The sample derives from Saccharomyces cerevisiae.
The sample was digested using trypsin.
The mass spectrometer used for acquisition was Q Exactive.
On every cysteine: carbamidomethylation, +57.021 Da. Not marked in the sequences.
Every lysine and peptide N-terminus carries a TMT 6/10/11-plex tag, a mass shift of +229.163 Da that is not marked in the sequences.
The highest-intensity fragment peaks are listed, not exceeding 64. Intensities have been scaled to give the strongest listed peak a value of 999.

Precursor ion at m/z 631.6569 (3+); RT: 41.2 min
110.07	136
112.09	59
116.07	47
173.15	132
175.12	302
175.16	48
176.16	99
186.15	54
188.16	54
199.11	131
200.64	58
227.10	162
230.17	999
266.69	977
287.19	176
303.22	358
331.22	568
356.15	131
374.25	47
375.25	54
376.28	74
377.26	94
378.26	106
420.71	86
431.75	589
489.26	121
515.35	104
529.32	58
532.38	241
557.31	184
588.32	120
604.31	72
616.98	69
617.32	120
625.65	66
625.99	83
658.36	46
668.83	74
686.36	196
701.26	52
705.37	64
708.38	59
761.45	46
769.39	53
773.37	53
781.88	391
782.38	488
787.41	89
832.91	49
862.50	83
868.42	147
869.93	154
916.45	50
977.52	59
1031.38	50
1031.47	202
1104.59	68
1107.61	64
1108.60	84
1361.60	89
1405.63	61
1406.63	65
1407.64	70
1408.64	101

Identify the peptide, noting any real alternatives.
TPEETEDTNDKR
Posterior probability: 99%
Not ruled out: none in contention

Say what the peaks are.
immonium R-NH3 (112.09), y1 (175.12), int(PE-CO) (199.11), int(PE) (227.10), whole tag (230.17), y2++ (266.69), a1 (303.22), b1 (331.22), int(PEE) (356.15), y5++ (431.75), y6++ (489.26), y2-NH3 (515.35), a3 (529.32), y2 (532.38), b3 (557.31), y8++ (604.31), parent-H2O+++ (625.65), parent-NH3+++ (625.99), a4 (658.36), y9++ (668.83), b4 (686.36), int(PEETED) (701.26), y4 (761.45), b5-H2O (769.39), y11-NH3++ (773.37), y11++ (781.88), y11++ M+1 (782.38), b5 (787.41), y5 (862.50), b6 (916.45), y6 (977.52), b7 (1031.47), b10 (1361.60)